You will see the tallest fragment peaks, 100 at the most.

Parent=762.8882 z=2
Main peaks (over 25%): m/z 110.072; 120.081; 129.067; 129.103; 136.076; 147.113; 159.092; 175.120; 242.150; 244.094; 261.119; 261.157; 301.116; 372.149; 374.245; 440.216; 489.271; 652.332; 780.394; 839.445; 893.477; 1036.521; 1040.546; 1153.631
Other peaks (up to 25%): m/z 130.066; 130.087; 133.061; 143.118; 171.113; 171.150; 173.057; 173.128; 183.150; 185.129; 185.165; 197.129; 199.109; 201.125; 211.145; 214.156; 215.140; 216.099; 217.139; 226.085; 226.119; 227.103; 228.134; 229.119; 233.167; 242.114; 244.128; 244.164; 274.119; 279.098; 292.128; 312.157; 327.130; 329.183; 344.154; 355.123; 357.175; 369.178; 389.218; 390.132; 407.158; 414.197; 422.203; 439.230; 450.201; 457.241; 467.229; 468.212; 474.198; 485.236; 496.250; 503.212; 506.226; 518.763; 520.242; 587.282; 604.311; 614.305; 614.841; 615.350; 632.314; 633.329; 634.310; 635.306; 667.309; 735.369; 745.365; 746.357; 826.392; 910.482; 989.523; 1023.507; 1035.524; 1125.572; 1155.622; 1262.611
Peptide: AGDQLFIQYDLNK (0.99)
Formula: C69H105N17O22
Calculated monoisotopic mass: 1523.7620 Da
Explained intensity: 59%
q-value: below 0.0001
Precursor neutral mass: 1523.762 Da
Fragment assignments: imm F (120.081); b2 (129.067); y1-H2O (129.103); y1-NH3 (130.087); imm Y (136.076); y1 (147.113); int GD (173.057); int DL-CO (201.125); int QL-CO (214.156); a3 (216.099); b3-H2O (226.085); int LN (228.134); int DL (229.119); int QL (242.150); b3 (244.094); y2-NH3 (244.128); y2 (261.157); int YD (279.098); int QY (292.128); int GDQ (301.116); b4-NH3 (355.123); b4 (372.149); y3 (374.245); int QLF (389.218); int QYD (407.158); a5 (457.241); b5-H2O (467.229); b5-NH3 (468.212); b5 (485.236); y4 (489.271); int YDLN (506.226); int IQYD (520.242); a6 (604.311); b6 (632.314); y5-NH3 (635.306); y5 (652.332); y6 (780.394); y7 (893.477); b9 (1036.521); y8 (1040.546); y9 (1153.631)

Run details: Peptides were produced with trypsin as the protease. Peptides were fragmented with HCD.